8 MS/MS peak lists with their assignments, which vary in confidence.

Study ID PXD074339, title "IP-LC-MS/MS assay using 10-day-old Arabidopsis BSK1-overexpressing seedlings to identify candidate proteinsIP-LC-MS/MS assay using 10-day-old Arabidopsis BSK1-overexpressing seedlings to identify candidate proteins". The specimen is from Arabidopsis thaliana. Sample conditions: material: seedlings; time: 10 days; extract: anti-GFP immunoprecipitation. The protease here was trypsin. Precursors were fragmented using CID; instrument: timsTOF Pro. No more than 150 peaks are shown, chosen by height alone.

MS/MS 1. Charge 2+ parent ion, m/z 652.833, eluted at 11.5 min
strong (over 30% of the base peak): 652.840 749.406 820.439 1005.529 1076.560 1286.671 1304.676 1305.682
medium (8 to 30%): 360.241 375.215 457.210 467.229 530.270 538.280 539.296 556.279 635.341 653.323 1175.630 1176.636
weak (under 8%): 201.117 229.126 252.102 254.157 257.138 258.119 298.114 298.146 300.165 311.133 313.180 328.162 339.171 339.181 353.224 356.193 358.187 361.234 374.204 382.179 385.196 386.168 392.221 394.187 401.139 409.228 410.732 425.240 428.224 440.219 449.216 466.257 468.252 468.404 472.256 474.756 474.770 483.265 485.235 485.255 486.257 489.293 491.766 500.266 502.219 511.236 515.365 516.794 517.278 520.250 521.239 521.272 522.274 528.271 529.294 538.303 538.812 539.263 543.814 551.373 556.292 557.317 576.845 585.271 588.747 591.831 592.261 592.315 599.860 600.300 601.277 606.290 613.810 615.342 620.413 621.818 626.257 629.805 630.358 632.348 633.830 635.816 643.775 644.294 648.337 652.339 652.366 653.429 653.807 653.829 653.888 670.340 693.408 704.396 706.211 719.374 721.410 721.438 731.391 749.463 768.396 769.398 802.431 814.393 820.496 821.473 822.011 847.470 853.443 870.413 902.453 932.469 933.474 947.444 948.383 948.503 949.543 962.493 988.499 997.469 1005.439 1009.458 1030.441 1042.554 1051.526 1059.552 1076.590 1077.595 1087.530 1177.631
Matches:
* EVAGQAPYEK(+57.02)R: 0.70
Fragment annotation: 749.406 (y5), 1304.676 (parent), 1076.560 (y9), 820.439 (y6), 1305.682 (parent M+1), 1005.529 (y8), 652.840 (parent++), 1175.630 (y10), 1176.636 (y10 M+1), 530.270 (y9-NH3++), 467.229 (b5-H2O), 556.279 (b6), 360.241 (y2), 485.235 (b5), 489.293 (y3), 410.732 (y6++), 474.756 (y7++), 948.503 (y7), 988.499 (y8-NH3), 339.171 (b4-H2O), 1059.552 (y9-NH3), 472.256 (y3-NH3), 229.126 (b2), 802.431 (y6-H2O), 1177.631 (y10 M+2), 731.391 (y5-H2O)

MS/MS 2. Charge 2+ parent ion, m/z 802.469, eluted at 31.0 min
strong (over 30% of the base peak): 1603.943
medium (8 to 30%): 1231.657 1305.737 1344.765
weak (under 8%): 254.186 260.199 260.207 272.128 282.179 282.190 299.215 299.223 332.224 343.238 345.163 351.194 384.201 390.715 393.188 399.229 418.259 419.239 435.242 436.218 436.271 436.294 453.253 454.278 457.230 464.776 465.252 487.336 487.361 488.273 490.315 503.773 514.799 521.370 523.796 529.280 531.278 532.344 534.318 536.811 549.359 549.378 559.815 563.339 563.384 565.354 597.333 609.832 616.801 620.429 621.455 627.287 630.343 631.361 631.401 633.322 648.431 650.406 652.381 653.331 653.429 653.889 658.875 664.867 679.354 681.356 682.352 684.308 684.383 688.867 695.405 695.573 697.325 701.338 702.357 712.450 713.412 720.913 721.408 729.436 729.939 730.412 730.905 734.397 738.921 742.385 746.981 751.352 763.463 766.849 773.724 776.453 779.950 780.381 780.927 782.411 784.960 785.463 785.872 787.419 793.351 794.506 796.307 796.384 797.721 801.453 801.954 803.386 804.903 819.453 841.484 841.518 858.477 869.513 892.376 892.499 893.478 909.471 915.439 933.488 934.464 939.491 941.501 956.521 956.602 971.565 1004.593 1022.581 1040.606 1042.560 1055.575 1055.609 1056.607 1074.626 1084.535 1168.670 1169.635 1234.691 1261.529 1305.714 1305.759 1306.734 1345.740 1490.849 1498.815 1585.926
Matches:
* LK(+57.02)HLVDEPQNLIK: 0.50
* (+57.02)-LKHLVDEPQNLIK: 0.20
Too few site-determining ions to place the modification firmly.
Fragment annotation, assuming the first: 1603.943 (parent), 1305.737 (y11), 1231.657 (b10), 1344.765 (b11), 1168.670 (y10), 648.431 (b5), 436.271 (b3), 956.521 (y8), 841.484 (y7), 712.450 (y6), 549.359 (b4), 1490.849 (y12), 892.499 (b7), 763.463 (b6), 1055.575 (y9), 1306.734 (y11 M+1), 299.215 (b2), 487.336 (y4), 418.259 (b3-H2O), 260.199 (y2), 282.179 (b2-NH3), 453.253 (internal-PQNL), 720.913 (b12-NH3++), 465.252 (internal-HLVD), 695.405 (y6-NH3), 419.239 (b3-NH3), 620.429 (a5), 939.491 (y8-NH3), 721.408 (b12-NH3++ M+1), 631.401 (b5-NH3)

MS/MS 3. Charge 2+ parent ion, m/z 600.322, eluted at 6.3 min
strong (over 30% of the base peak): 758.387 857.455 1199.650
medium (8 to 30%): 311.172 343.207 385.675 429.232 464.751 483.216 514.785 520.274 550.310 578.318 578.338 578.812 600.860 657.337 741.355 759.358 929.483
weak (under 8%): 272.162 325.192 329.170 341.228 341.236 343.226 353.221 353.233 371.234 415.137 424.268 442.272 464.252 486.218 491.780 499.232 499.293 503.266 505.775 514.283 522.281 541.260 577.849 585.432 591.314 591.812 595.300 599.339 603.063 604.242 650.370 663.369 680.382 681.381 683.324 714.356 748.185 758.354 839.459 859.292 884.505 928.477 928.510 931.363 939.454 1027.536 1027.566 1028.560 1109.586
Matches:
* TAVAVTHC(+57.02)K(+57.02)R: 0.75
Fragment annotation: 1199.650 (parent), 758.387 (y5), 857.455 (y6), 657.337 (y4), 429.232 (y6++), 520.274 (y3), 483.216 (internal-HC(+57.02)K(+57.02)), 343.207 (y2-NH3), 464.751 (y7++), 741.355 (y5-NH3), 591.812 (parent-NH3++), 505.775 (y8-NH3++), 928.477 (y7), 272.162 (b3), 325.192 (b4-H2O), 424.268 (b5-H2O), 442.272 (b5), 514.283 (y8++), 680.382 (b7), 591.314 (parent-H2O++), 371.234 (internal-VAVT), 839.459 (y6-H2O), 1027.566 (y8)

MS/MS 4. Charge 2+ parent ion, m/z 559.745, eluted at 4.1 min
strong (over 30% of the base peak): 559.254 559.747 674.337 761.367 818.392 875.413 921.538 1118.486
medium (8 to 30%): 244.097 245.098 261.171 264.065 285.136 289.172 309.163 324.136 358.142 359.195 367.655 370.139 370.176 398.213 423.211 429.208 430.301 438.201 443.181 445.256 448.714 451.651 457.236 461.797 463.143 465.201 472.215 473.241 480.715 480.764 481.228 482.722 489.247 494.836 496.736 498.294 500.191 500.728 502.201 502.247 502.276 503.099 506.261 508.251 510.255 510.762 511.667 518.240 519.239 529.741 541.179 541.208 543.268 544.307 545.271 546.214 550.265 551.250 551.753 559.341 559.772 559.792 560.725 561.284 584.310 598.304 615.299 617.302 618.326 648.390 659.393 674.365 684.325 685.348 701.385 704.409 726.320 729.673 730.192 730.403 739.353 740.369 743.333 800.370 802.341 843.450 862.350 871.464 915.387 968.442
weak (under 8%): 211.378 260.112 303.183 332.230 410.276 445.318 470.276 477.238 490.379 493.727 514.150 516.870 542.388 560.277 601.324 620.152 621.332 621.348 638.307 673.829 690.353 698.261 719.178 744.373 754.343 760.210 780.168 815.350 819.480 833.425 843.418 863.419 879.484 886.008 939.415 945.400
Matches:
* GGEGGSGGN(+0.98)GVNR: 0.75
Fragment annotation: 674.337 (y7), 761.367 (y8), 875.413 (y10), 818.392 (y9), 445.256 (y4), 244.097 (b3), 358.142 (b5), 429.208 (y10-H2O++), 541.208 (b8-H2O), 502.201 (b7), 800.370 (y9-H2O), 493.727 (y11-H2O++)

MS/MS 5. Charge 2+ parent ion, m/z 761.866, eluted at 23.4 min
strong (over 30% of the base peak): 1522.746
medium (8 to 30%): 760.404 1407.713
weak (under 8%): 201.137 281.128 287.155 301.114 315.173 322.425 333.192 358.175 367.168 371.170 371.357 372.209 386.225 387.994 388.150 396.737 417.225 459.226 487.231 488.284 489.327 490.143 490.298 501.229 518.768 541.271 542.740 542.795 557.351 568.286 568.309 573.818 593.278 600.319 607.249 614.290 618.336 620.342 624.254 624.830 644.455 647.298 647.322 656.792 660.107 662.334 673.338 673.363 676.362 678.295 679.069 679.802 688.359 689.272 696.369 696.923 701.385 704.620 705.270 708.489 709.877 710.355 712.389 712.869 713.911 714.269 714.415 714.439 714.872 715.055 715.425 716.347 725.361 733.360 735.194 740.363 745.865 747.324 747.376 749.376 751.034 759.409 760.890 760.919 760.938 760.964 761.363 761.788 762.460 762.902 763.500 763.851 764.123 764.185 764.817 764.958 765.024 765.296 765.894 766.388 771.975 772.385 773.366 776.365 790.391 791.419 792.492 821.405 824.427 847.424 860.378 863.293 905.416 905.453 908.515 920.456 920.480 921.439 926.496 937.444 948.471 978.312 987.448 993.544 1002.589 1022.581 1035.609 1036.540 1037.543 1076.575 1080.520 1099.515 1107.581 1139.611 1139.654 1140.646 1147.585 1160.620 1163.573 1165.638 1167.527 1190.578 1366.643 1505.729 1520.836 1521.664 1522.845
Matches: no confident match

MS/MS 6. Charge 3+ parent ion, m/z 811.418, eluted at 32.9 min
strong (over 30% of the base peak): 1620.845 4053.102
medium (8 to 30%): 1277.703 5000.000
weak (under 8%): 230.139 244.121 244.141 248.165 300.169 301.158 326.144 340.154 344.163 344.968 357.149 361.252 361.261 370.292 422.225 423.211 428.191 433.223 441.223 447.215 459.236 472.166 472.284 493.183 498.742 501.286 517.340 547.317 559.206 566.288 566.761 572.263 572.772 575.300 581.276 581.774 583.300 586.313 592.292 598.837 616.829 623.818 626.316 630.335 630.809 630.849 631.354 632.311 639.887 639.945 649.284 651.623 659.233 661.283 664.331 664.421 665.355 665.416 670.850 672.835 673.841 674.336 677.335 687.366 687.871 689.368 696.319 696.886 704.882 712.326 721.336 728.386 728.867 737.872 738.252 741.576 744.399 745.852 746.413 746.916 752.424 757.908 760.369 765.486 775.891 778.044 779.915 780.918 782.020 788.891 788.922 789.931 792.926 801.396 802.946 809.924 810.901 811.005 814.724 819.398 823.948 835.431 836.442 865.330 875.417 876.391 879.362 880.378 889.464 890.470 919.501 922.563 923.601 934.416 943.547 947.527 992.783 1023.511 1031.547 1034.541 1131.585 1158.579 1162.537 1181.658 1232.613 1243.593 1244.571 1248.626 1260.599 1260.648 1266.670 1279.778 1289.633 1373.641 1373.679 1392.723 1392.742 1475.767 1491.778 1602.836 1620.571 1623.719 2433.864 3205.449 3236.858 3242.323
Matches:
* IVSESAVKPETKSYTYNGDLTK via the M+2 peak: 0.55
Fragment annotation: 1620.845 (b15), 1602.836 (b15-H2O), 760.369 (y13++), 248.165 (y2), 1289.633 (y11), 361.252 (y3), 581.774 (y10++ M+1), 572.772 (y10-NH3++), 447.215 (y8-H2O++), 459.236 (y4-NH3), 581.276 (y10++), 572.263 (y10-H2O++), 1373.641 (y12-NH3)

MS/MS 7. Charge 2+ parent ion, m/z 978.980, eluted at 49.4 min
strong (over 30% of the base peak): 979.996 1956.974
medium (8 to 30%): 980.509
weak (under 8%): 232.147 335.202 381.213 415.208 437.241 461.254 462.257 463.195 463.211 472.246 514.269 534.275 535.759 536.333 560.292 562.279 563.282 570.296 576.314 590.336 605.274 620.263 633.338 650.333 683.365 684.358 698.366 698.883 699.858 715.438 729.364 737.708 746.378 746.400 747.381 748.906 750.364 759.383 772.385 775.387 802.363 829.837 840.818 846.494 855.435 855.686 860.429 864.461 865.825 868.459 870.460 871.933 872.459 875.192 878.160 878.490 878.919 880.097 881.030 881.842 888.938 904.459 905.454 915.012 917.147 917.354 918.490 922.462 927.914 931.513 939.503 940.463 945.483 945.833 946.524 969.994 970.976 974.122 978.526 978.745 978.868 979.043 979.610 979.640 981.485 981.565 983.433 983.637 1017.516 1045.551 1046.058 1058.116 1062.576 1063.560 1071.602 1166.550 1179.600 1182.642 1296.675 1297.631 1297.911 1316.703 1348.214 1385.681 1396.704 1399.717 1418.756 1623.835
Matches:
* FWEVVNLEH(+57.02)GIDQTGR: 0.35
Fragment annotation: 1956.974 (parent), 463.195 (b3), 1623.835 (y14), 905.454 (y15++), 969.994 (parent-H2O++), 562.279 (b4), 698.366 (y12++), 870.460 (b7-H2O), 775.387 (b6), 729.364 (y7-NH3), 746.378 (y7), 232.147 (y2), 940.463 (y8), 563.282 (b4 M+1), 747.381 (y7 M+1), 534.275 (a4), 461.254 (y4), 922.462 (y8-H2O), 1017.516 (b8)

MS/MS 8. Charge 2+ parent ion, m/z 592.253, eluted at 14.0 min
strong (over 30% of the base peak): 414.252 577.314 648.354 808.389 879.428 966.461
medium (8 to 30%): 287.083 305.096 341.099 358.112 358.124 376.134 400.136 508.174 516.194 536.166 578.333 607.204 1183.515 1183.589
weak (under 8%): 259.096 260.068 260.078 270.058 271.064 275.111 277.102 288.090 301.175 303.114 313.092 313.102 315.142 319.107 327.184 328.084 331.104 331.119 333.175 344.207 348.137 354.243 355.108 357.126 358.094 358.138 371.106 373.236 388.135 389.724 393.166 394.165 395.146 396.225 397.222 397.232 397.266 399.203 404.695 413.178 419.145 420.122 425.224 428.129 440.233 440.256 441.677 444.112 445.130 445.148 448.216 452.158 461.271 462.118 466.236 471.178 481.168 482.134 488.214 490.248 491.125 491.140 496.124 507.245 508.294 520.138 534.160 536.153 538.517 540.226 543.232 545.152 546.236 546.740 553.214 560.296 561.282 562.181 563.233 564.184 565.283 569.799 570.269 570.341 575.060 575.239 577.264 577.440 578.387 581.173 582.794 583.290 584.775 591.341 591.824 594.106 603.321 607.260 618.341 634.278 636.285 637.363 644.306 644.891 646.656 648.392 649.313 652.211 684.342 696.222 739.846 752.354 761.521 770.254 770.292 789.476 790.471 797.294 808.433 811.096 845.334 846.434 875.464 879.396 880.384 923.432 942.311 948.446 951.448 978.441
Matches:
* (+57.02)-C(+57.02)SAC(+57.02)AYPAAR: 0.90
Mods: carbamidomethylation on the N-terminus, carbamidomethylation on C1 and carbamidomethylation on C4
Formula: C47H74N16O16S2
Theoretical neutral mass: 1182.4910 Da
Bond coverage: 6 of 9
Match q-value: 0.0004
Fragment annotation: 879.428 (y8), 648.354 (y6), 414.252 (y4), 808.389 (y7), 966.461 (y9), 577.314 (y5), 358.124 (b3-H2O), 1183.515 (parent), 536.166 (b4), 376.134 (b3), 287.083 (b2-H2O), 305.096 (b2), 607.204 (b5), 508.174 (a4), 397.222 (y4-NH3), 948.446 (y9-H2O), 348.137 (a3), 277.102 (a2), 395.146 (internal-C(+57.02)AY), 404.695 (y7++), 560.296 (y5-NH3), 303.114 (internal-AC(+57.02)A)